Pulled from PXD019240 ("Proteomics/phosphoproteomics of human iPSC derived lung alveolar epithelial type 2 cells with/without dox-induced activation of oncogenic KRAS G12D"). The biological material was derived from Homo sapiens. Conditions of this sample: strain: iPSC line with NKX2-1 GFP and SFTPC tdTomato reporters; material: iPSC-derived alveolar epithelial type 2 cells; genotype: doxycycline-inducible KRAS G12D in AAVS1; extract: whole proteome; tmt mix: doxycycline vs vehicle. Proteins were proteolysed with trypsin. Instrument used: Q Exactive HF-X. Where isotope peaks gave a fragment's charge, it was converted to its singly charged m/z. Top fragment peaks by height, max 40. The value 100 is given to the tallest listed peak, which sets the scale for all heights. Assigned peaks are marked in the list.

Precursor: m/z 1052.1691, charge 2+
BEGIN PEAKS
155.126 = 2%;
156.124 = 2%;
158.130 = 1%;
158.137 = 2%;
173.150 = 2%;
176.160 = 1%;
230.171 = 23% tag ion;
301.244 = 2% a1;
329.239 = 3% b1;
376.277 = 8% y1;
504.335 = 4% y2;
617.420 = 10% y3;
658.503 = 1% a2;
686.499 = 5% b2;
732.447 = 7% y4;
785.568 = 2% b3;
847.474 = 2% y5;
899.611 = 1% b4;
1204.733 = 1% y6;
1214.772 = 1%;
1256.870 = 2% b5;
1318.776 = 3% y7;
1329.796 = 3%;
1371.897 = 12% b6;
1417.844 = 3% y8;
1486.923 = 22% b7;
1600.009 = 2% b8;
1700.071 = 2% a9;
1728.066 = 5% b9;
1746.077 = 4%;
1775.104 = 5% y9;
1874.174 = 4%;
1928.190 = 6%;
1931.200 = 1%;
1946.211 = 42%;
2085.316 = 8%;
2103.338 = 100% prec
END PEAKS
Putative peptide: [+229.1629]-VK[+229.1629]VNK[+229.1629]DDIQK[+229.1629]
Est. probability: 99%
Molecular formula: C83[13C]16H171N19[15N]4O25
Monoisotopic mass: 2102.3235 Da
Precursor error: +0.1 ppm
Cleavages seen: 9 of 9
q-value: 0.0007
Source protein: Myosin-9 (MYH9, P35579)
Taxon: Homo sapiens
Measured neutral mass: 2102.324 Da